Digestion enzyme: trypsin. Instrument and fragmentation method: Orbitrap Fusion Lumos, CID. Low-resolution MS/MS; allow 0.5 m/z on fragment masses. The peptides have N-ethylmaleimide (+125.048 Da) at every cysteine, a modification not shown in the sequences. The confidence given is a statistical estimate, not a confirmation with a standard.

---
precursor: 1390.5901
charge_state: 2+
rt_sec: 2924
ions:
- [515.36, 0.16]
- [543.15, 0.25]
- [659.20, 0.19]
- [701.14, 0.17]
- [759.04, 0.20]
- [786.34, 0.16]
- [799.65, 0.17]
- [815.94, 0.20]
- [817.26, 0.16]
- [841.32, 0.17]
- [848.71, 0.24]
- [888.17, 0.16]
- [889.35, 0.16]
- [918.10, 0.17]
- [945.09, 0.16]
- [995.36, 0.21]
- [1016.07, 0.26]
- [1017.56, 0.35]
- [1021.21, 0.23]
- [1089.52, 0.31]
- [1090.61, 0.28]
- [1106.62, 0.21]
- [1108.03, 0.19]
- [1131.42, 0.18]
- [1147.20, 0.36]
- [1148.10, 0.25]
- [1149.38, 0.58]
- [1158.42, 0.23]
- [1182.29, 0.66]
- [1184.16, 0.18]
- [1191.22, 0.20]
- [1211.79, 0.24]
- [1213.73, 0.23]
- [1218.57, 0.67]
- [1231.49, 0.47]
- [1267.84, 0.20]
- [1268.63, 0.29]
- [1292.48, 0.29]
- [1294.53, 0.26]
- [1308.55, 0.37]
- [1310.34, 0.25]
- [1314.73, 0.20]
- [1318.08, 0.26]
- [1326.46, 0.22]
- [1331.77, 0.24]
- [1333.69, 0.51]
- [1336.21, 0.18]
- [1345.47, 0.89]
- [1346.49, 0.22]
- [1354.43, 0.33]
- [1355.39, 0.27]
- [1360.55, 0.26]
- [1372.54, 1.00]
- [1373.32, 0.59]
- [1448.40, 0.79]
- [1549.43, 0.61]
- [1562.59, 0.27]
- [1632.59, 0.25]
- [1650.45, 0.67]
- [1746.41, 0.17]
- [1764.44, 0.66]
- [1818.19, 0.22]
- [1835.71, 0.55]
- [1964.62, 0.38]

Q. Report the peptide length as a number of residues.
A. A total of 25 residues.

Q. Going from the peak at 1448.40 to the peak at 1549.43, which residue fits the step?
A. The spacing of 101.03 matches threonine (T), whose residue mass is 101.05.

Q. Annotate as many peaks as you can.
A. y5 = 543.15 | b6 = 701.14 | y8 = 888.17 | y9 = 1017.56 | y10 = 1131.42 | y11 = 1218.57 | b11 = 1231.49 | y12 = 1333.69 | y13 = 1448.40 | y14 = 1549.43 | b14 = 1562.59 | b15-17 or y15-18 = 1632.59 | y15 = 1650.45 | y16 = 1764.44 | y17 = 1835.71 | y18 = 1964.62

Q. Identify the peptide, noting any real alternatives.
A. EEVEITDEANTTDDSNEESEVEAPK (confidence 99%)